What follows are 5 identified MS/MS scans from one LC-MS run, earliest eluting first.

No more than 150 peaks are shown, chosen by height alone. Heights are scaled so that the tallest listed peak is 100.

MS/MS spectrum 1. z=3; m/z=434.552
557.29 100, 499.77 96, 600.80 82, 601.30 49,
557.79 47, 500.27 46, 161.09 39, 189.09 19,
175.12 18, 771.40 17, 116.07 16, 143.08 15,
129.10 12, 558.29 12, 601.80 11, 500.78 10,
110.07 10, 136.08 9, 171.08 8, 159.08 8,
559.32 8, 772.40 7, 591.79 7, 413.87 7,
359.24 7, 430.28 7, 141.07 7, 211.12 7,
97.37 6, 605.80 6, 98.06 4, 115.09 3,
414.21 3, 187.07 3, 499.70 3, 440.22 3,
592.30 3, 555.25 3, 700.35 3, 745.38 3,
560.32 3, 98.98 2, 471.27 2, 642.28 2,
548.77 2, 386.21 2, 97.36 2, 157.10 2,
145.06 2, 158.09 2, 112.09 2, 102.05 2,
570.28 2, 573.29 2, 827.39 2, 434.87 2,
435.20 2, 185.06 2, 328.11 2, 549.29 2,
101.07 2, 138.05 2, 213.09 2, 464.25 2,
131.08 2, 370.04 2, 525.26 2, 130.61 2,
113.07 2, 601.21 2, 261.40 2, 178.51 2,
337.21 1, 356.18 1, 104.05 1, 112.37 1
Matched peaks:
175.12 y1
359.24 y3
430.28 y4
559.32 y5
771.40 y7
386.21 y7++
464.25 y8++
499.77 y9++
557.29 y10++
600.80 y11++
189.09 b2
158.09 y1-NH3
548.77 y10-NH3++
591.79 y11-H2O++
171.08 b2-H2O
161.09 a2
115.09 int AA-CO
143.08 int AA
159.08 int DA-CO
187.07 int DA
213.09 int PD
440.22 int DARP
102.05 immonium E
112.09 immonium R-NH3
500.27 y9++ iso1
500.78 y9++ iso2
557.79 y10++ iso1
558.29 y10++ iso2
560.32 y5 iso1
592.30 y11-H2O++ iso1
601.30 y11++ iso1
601.80 y11++ iso2
772.40 y7 iso1
Interpretation: TSDARPDEAAIR
Certainty: confident, 99%
Cleavages seen: 9 of 11 | Measured neutral mass: 1300.634 Da

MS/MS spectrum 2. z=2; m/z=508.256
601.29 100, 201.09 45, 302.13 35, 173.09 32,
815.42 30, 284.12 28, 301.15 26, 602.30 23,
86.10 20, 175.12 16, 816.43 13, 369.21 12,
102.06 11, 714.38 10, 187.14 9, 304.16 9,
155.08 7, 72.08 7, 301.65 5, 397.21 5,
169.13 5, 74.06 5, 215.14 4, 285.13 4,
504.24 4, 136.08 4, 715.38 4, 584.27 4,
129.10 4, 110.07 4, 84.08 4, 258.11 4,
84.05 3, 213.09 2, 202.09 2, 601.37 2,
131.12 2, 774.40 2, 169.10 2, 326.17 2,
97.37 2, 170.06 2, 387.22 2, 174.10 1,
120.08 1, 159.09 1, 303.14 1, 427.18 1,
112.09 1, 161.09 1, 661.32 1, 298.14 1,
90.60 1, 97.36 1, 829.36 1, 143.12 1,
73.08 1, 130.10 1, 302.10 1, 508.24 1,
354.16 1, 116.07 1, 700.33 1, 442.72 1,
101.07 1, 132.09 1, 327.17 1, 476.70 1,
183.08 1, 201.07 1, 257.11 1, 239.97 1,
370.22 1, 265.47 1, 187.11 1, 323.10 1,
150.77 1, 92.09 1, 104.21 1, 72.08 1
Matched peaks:
175.12 y1
304.16 y2
504.24 y4
601.29 y5
301.15 y5++
714.38 y6
815.42 y7
201.09 b2
302.13 b3
584.27 y5-NH3
183.08 b2-H2O
284.12 b3-H2O
397.21 b4-H2O
173.09 a2
169.10 int PA
187.14 int TL-CO
215.14 int TL
298.14 int PAE
427.18 int PAEE
74.06 immonium T
84.05 immonium E-H2O
86.10 immonium L/I
102.06 immonium E
112.09 immonium R-NH3
174.10 a2 iso1
202.09 b2 iso1
285.13 b3-H2O iso1
301.65 y5++ iso1
303.14 b3 iso1
602.30 y5 iso1
715.38 y6 iso1
816.43 y7 iso1
Interpretation: AETLPAEER
Certainty: confident, 99%
Cleavages seen: 6 of 8 | Measured neutral mass: 1014.497 Da

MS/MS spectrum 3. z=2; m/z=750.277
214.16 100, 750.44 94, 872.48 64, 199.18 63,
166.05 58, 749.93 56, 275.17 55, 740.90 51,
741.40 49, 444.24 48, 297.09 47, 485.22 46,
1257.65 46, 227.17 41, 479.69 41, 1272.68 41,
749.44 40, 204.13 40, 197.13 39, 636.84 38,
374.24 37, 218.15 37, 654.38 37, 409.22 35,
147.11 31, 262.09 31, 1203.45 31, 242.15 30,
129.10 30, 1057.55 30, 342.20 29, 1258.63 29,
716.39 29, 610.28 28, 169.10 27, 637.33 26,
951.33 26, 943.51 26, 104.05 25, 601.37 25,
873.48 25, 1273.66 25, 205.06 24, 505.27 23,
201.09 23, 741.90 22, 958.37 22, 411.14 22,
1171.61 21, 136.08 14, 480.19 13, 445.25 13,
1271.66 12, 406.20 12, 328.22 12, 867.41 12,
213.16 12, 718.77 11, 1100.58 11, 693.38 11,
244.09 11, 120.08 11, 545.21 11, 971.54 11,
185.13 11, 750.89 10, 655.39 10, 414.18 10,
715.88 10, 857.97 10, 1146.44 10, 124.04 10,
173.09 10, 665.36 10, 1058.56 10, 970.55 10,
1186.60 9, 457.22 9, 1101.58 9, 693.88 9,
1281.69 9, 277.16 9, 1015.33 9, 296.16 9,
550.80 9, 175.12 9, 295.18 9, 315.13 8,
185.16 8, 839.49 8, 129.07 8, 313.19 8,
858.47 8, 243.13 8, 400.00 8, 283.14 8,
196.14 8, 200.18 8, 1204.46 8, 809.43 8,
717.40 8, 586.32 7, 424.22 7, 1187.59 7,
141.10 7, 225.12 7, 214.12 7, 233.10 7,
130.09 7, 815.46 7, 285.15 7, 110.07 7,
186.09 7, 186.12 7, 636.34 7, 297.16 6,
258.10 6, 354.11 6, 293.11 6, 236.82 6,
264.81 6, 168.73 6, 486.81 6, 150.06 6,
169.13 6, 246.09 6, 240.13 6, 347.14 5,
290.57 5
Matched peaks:
166.05 y1
297.09 y2
354.11 y3
411.14 y4
1015.33 y10
169.10 b2
240.13 b3
297.16 b4
485.22 b6
958.37 b11
1146.44 b13
1203.45 b14
233.10 y2-CH4SO
347.14 y4-CH4SO
141.10 a2
457.22 a6
104.05 immonium M
1204.46 b14 iso1
Interpretation: APAGGMPDM(ox)GGMGGMM(ox)
Certainty: fairly confident, 85%
Other contenders: APAGGMPDM(ox)GGMGGM(ox)M [doubtful, 10%]
Too few site-determining ions to place the modification firmly.
Cleavages seen: 9 of 15 | Measured neutral mass: 1498.539 Da
Looks chimeric with: ILTAEMGKPLPEAK, 2+, precursor 749.42. Ions: y1 147.11, y2 218.15, b2 227.17, b3 328.22, y4 444.24, y6 654.38, y12 1271.66

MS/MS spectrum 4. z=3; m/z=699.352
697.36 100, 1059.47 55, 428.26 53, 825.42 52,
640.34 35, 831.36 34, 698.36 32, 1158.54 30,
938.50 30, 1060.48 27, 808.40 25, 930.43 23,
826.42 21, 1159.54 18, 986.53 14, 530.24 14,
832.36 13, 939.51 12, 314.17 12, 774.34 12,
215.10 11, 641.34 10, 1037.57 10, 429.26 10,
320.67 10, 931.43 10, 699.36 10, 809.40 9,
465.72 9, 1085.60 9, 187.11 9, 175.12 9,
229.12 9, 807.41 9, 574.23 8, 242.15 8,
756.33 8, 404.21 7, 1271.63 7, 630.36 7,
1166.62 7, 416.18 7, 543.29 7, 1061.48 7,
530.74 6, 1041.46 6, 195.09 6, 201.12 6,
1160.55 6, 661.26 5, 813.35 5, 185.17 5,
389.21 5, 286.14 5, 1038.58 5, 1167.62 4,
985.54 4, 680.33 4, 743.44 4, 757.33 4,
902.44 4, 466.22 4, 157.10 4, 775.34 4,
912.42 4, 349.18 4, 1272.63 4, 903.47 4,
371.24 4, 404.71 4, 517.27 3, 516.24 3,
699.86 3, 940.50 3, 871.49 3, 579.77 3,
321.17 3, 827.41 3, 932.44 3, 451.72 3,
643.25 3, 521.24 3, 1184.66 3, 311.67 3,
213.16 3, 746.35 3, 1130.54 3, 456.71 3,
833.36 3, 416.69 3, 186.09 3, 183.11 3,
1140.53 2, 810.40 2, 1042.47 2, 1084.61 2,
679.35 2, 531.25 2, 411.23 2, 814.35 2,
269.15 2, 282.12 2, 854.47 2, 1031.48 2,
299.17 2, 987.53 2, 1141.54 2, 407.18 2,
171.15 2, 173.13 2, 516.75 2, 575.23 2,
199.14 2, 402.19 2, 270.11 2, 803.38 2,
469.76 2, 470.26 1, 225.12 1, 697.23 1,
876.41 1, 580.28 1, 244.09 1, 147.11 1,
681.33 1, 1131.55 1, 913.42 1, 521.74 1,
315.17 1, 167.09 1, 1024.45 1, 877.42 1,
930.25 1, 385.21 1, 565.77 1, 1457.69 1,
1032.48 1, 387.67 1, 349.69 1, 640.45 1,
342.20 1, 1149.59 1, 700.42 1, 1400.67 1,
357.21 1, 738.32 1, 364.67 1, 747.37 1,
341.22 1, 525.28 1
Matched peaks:
175.12 y1
371.24 y3
428.26 y4
543.29 y5
640.34 y6
320.67 y6++
697.36 y7
349.18 y7++
825.42 y8
938.50 y9
469.76 y9++
1037.57 y10
1166.62 y11
195.09 b2
282.12 b3
574.23 b5
661.26 b6
774.34 b7
387.67 b7++
831.36 b8
416.18 b8++
930.43 b9
465.72 b9++
1059.47 b10
530.24 b10++
1158.54 b11
579.77 b11++
1271.63 b12
411.23 y4-NH3
525.28 y5-H2O
311.67 y6-H2O++
679.35 y7-H2O
680.33 y7-NH3
807.41 y8-H2O
808.40 y8-NH3
404.21 y8-H2O++
1149.59 y11-NH3
643.25 b6-H2O
756.33 b7-H2O
813.35 b8-H2O
407.18 b8-H2O++
912.42 b9-H2O
456.71 b9-H2O++
1041.46 b10-H2O
521.24 b10-H2O++
1140.53 b11-H2O
167.09 a2
746.35 a7
902.44 a9
1031.48 a10
157.10 int GV
173.13 int SL-CO
183.11 int SL-H2O
185.17 int VI-CO
186.09 int QG
201.12 int SL
213.16 int VI
229.12 int VE
242.15 int IQ
270.11 int GPD
286.14 int GVE
299.17 int IQG
341.22 int VIQ
342.20 int EVI
357.21 int SLGV
385.21 int GVEV
321.17 y6++ iso1
349.69 y7++ iso1
404.71 y8-H2O++ iso1
416.69 b8++ iso1
429.26 y4 iso1
466.22 b9++ iso1
470.26 y9++ iso1
521.74 b10-H2O++ iso1
530.74 b10++ iso1
531.25 b10++ iso2
575.23 b5 iso1
580.28 b11++ iso1
641.34 y6 iso1
681.33 y7-NH3 iso1
698.36 y7 iso1
699.36 y7 iso2
757.33 b7-H2O iso1
775.34 b7 iso1
809.40 y8-NH3 iso1
810.40 y8-NH3 iso2
814.35 b8-H2O iso1
826.42 y8 iso1
832.36 b8 iso1
833.36 b8 iso2
913.42 b9-H2O iso1
931.43 b9 iso1
932.44 b9 iso2
939.51 y9 iso1
1032.48 a10 iso1
1038.58 y10 iso1
1042.47 b10-H2O iso1
1060.48 b10 iso1
1061.48 b10 iso2
1141.54 b11-H2O iso1
1159.54 b11 iso1
1160.55 b11 iso2
1167.62 y11 iso1
1272.63 b12 iso1
Interpretation: GHSYESLGVEVIQGPDGPVR
Certainty: confident, 99%
Cleavages seen: 16 of 19 | Measured neutral mass: 2095.034 Da

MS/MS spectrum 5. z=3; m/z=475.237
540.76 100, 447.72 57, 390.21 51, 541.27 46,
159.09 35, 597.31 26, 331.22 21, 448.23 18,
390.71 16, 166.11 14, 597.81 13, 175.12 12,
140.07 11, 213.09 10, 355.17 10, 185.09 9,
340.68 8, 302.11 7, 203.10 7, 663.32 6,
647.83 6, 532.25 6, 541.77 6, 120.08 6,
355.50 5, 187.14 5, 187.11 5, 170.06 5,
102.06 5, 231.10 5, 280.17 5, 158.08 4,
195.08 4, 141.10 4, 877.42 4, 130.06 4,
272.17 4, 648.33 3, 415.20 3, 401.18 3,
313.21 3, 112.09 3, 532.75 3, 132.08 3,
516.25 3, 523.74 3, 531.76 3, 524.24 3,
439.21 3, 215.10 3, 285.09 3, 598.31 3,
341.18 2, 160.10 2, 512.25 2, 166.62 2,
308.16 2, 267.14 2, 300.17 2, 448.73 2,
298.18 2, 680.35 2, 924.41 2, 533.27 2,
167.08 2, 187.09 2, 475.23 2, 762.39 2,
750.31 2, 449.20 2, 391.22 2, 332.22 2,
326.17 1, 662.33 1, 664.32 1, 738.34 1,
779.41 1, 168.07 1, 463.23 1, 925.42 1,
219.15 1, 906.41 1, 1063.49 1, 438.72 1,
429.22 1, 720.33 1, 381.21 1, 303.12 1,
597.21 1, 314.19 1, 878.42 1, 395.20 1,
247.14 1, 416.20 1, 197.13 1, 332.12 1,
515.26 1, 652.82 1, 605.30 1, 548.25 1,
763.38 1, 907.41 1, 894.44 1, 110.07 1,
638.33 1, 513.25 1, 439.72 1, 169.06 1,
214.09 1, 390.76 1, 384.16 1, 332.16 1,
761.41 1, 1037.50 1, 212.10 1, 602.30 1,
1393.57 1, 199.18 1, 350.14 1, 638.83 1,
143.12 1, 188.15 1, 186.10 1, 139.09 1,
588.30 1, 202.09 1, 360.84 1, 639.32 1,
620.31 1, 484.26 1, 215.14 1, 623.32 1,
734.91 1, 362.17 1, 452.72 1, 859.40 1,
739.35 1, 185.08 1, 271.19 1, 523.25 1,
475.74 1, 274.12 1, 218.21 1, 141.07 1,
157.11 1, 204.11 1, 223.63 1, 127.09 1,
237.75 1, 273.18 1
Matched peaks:
175.12 y1
331.22 y2
166.11 y2++
223.63 y3++
533.27 y4
267.14 y4++
680.35 y5
340.68 y5++
390.21 y6++
894.44 y7
447.72 y7++
540.76 y8++
360.84 y8+++
597.31 y9++
647.83 y10++
231.10 b2
157.11 y1-H2O
313.21 y2-H2O
314.19 y2-NH3
429.22 y3-NH3
515.26 y4-H2O
516.25 y4-NH3
662.33 y5-H2O
663.32 y5-NH3
332.16 y5-NH3++
761.41 y6-H2O
762.39 y6-NH3
381.21 y6-H2O++
877.42 y7-NH3
438.72 y7-H2O++
439.21 y7-NH3++
1063.49 y8-NH3
531.76 y8-H2O++
532.25 y8-NH3++
588.30 y9-H2O++
213.09 b2-H2O
326.17 b3-H2O
512.25 b4-H2O
102.06 a1
203.10 a2
187.11 int DV-CO
187.14 int TI-CO
197.13 int TI-H2O
215.10 int DV
215.14 int TI
219.15 int VF-CO
247.14 int VF
272.17 int IW-CO
274.12 int WD-CO
300.17 int IW
302.11 int WD
332.12 int FSD-H2O
350.14 int FSD
362.17 int DVF
401.18 int WDV
415.20 int IWD
449.20 int DVFS
548.25 int WDVF
112.09 immonium R-NH3
120.08 immonium F
159.09 immonium W
160.10 immonium W iso1
166.62 y2++ iso1
188.15 int TI-CO iso1
204.11 a2 iso1
214.09 b2-H2O iso1
273.18 int IW-CO iso1
303.12 int WD iso1
332.22 y2 iso1
341.18 y5++ iso1
390.71 y6++ iso1
391.22 y6++ iso2
416.20 int IWD iso1
439.72 y7-NH3++ iso1
448.23 y7++ iso1
448.73 y7++ iso2
513.25 b4-H2O iso1
532.75 y8-NH3++ iso1
541.27 y8++ iso1
541.77 y8++ iso2
597.81 y9++ iso1
598.31 y9++ iso2
648.33 y10++ iso1
664.32 y5-NH3 iso1
878.42 y7-NH3 iso1
Interpretation: ETIWDVFSDRR
Certainty: confident, 99%
Cleavages seen: 10 of 10 | Measured neutral mass: 1422.689 Da

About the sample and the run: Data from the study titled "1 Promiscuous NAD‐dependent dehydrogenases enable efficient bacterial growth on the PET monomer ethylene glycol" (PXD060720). The biological material was derived from Paracoccus denitrificans SD1. The study asks which enzymes let Paracoccus denitrificans grow on the PET monomer ethylene glycol. Label-free whole-cell proteomics compared cells grown on ethylene glycol with cells grown on glyoxylate, and also profiled laboratory-evolved strains grown on ethylene glycol. Cell pellets lysed in detergent with heat and sonication, reduced (TCEP), alkylated (iodoacetamide), SP3 cleanup and tryptic digest, C18 desalting; nanoLC C18 reversed-phase, Orbitrap, data-independent acquisition. Experimental condition: material: cells. Proteolysis: trypsin. Run on Orbitrap Exploris 480, fragmented with HCD.